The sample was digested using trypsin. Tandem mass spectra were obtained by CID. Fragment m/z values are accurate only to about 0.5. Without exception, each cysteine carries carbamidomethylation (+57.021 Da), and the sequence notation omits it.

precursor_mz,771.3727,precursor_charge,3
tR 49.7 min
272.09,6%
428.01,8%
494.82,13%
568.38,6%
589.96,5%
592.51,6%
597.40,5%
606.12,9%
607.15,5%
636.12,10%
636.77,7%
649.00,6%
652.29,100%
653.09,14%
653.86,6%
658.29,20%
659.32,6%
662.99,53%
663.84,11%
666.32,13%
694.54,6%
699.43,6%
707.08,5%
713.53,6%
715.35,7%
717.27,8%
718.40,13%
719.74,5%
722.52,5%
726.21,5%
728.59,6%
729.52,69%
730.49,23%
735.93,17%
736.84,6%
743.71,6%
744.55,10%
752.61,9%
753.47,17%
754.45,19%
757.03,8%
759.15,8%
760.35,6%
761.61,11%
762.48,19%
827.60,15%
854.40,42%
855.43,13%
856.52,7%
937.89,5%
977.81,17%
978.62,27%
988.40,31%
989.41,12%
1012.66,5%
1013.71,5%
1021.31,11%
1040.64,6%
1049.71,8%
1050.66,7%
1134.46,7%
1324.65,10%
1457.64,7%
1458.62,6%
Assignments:
658.29 → y(6)
854.40 → y(8)
428.01 → y(8)++
715.35 → y(13)++
978.62 → y(18)++
1049.71 → y(20)++
636.77 → b(12)++
729.52 → b(14)++
568.38 → y(11)-H2O++
659.32 → y(6) M+1
855.43 → y(8) M+1
Assignment: N[+0.9840]VAAGDKEPEFLGEPVPADEAR - fairly high
Mods: deamidation on N1
Formula: C100H154N26O37
Explained intensity: 25%
Observed mass: 2311.096 Da
Stretches of unproven order: N1-V2, G5-P9, E10-L12, G13-E14, P15-V16, P17-R22